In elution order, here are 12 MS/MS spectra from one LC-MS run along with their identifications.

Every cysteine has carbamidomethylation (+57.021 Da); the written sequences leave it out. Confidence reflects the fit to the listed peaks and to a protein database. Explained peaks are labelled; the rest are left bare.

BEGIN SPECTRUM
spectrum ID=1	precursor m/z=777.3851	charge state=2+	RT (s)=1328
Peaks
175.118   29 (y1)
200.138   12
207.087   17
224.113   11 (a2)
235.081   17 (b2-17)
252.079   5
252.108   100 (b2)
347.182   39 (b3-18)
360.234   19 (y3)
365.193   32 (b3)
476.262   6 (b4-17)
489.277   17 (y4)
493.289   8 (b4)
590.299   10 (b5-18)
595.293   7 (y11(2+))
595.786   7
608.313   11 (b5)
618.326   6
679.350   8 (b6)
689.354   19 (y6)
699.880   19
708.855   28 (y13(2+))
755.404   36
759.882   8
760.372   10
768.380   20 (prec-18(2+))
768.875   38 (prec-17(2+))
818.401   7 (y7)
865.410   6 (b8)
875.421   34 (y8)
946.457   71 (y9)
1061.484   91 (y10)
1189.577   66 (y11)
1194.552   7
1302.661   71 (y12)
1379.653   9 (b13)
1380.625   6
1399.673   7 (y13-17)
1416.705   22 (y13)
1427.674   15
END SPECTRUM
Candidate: HNLKDAGEAEEGKR, probability 0.99
Calculated monoisotopic mass: 1552.7594 Da
Species: Homo sapiens

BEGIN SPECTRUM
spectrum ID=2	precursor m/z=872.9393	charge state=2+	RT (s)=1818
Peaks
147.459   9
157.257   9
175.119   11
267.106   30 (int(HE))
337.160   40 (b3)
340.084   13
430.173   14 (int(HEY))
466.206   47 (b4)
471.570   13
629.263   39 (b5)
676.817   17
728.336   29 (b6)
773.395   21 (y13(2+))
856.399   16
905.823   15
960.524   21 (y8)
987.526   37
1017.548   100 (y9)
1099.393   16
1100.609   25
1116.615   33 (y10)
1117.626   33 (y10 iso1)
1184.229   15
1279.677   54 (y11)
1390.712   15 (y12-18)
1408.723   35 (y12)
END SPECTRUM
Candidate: AQHEYVGPTTNFRPK, probability 0.90
Calculated monoisotopic mass: 1743.8693 Da
Species: Homo sapiens

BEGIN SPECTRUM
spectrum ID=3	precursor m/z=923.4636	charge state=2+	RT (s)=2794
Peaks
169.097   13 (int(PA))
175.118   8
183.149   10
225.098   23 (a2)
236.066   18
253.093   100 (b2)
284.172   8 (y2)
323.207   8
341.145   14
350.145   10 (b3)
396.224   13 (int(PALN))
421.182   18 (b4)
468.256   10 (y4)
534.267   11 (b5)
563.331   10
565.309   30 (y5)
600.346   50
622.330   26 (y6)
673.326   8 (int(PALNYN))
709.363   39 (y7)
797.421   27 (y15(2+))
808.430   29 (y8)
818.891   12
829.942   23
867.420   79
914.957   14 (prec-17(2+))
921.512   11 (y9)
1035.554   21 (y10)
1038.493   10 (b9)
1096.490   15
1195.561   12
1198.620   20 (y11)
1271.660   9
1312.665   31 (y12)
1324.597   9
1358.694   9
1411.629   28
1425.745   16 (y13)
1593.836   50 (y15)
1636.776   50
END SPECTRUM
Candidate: DHPALNYNIVSGPPSHK, probability 0.99
Calculated monoisotopic mass: 1844.9169 Da
Species: Homo sapiens
Another precursor seems to contribute: LPPKSEVSSDEDIQFR, charge 2, m/z 923.96; its peaks: y1 at 175.12, y4 at 563.33, y9 at 1096.49, y10 at 1195.56, y11 at 1324.60, y12 at 1411.63, y14 at 1636.78

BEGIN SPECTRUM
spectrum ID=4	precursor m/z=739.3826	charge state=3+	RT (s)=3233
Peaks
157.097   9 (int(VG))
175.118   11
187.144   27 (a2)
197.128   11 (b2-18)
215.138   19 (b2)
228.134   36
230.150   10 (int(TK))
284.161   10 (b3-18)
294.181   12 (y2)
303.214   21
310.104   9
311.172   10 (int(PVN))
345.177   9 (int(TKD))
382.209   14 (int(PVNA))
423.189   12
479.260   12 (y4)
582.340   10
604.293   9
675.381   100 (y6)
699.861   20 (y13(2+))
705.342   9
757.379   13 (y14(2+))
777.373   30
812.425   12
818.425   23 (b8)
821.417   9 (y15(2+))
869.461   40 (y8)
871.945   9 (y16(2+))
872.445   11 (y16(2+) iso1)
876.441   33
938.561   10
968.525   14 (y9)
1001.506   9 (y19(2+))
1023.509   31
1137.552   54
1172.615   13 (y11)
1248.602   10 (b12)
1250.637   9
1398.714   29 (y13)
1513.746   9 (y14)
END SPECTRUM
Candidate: LTSTATKDPEGFVGHPVNAFK, probability 0.99
Calculated monoisotopic mass: 2215.1273 Da
Species: Homo sapiens

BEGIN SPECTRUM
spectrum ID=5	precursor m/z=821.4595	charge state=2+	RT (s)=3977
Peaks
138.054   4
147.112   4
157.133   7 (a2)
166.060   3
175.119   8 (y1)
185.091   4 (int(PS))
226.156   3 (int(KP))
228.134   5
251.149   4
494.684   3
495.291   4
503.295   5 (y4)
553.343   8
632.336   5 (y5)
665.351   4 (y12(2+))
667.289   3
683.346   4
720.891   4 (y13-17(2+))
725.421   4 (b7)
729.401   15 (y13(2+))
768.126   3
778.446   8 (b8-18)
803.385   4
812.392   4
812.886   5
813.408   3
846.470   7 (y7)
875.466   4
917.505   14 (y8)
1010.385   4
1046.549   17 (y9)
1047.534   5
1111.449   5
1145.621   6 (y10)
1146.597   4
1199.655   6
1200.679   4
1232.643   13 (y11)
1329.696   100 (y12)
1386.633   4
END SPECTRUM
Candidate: AIKPSVEATLESIQR, probability 0.99
Calculated monoisotopic mass: 1640.9097 Da
Species: Homo sapiens

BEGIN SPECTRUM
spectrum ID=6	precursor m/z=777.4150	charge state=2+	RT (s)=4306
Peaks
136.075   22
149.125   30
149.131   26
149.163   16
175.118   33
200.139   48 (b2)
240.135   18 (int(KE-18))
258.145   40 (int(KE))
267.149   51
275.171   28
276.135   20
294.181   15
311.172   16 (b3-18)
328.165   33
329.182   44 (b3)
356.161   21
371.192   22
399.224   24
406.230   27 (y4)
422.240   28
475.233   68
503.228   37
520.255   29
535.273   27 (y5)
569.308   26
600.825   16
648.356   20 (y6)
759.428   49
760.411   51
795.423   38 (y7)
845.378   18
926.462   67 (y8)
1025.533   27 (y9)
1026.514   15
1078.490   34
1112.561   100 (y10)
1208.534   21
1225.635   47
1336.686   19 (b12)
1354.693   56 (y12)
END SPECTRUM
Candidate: AKELSVMFIETSAK, probability 0.99
Calculated monoisotopic mass: 1552.8171 Da
Species: Homo sapiens

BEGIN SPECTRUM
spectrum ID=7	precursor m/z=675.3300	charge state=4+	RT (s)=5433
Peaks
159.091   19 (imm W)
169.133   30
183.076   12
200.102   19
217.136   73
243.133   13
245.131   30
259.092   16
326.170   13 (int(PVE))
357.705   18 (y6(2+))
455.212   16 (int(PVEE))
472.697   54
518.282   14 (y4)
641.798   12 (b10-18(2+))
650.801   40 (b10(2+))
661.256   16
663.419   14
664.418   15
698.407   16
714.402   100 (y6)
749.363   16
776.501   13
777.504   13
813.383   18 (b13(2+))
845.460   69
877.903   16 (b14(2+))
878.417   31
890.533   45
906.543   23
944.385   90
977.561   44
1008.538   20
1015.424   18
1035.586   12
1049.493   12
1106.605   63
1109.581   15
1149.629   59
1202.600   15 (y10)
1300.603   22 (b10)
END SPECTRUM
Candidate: EKVWAHYEEQPVEEVMPVLEEK, probability 0.90
Calculated monoisotopic mass: 2697.2996 Da
Species: Homo sapiens

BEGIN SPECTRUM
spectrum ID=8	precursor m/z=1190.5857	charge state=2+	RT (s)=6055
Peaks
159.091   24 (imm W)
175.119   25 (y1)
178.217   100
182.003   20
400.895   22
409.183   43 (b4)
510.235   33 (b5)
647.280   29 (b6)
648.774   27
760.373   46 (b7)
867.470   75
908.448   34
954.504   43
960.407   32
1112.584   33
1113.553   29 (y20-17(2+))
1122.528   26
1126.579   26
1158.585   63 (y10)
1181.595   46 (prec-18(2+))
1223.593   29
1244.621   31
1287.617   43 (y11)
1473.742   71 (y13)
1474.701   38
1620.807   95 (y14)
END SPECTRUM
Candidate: HGVDTHLFSVESPQELAAWTR, probability 0.90
Calculated monoisotopic mass: 2379.1608 Da
Species: Homo sapiens

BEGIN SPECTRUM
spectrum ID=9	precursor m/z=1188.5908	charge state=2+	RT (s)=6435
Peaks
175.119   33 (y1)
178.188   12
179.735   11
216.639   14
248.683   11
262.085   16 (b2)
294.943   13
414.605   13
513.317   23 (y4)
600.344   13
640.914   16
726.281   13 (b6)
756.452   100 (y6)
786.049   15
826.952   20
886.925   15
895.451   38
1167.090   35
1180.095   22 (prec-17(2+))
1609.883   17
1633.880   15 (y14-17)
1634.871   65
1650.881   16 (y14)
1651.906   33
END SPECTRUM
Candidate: TCFSMVPALQQELDSRPQLR, probability 0.90
Calculated monoisotopic mass: 2375.1726 Da
Species: Homo sapiens

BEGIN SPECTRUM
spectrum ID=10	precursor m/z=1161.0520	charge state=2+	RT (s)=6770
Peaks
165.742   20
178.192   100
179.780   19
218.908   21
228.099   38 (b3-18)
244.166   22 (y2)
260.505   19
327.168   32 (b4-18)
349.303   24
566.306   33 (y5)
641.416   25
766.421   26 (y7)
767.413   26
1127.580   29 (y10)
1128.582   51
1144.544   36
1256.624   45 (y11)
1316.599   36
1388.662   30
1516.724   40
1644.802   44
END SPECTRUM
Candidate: ASSVFWQQMEFVDSLHGQPK, probability 0.90
Calculated monoisotopic mass: 2320.0947 Da
Species: Homo sapiens

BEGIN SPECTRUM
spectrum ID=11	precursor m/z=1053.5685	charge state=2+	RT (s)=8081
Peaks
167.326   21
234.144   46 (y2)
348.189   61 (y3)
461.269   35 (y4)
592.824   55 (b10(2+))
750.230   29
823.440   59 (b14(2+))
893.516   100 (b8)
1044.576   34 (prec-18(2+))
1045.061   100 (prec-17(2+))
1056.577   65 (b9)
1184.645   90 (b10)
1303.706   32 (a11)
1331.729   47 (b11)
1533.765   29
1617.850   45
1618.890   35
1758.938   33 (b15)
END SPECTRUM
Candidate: RPVVEQALYQFSNLLNSK, probability 0.90
Calculated monoisotopic mass: 2105.1269 Da
Species: Homo sapiens

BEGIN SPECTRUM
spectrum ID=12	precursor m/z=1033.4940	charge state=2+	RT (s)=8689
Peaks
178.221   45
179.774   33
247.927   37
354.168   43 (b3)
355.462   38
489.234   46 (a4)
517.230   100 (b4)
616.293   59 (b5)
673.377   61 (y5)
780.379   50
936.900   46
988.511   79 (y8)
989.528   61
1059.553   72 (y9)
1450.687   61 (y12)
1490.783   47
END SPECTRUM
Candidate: [Gln->pyro-Glu]-QELYVEDFASIDWLAQR, probability 0.90
Calculated monoisotopic mass: 2064.9793 Da
Species: Homo sapiens

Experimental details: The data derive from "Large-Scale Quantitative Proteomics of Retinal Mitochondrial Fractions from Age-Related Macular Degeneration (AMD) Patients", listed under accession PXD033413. Sampled organism(s): Homo sapiens. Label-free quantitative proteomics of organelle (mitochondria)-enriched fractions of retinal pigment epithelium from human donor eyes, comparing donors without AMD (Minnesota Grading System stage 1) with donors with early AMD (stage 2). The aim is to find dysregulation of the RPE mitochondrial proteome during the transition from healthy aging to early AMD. The digestion used trypsin. Which instrument? Orbitrap Fusion Lumos.